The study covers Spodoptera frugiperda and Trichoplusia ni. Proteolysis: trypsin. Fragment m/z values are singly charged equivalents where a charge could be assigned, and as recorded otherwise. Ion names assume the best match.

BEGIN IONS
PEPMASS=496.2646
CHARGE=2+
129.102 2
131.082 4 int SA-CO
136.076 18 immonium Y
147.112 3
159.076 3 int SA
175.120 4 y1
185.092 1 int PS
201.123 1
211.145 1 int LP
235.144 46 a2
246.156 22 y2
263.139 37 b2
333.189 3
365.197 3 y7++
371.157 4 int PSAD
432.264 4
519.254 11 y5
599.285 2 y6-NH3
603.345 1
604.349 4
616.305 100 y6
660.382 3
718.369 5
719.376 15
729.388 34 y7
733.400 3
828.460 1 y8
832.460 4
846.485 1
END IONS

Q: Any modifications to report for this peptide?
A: No modification to report.

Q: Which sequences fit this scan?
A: YVLPSADAR (confidence 0.99)

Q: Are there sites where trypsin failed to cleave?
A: There are none.

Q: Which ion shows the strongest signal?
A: The peak at m/z 616.305 comes from y6, that is, the last 6 residues (PSADAR), charge 1+.

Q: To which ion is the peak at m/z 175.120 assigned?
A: Peak m/z 175.120 -> y1: the last residue (R), charge 1+.

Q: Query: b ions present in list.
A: b2.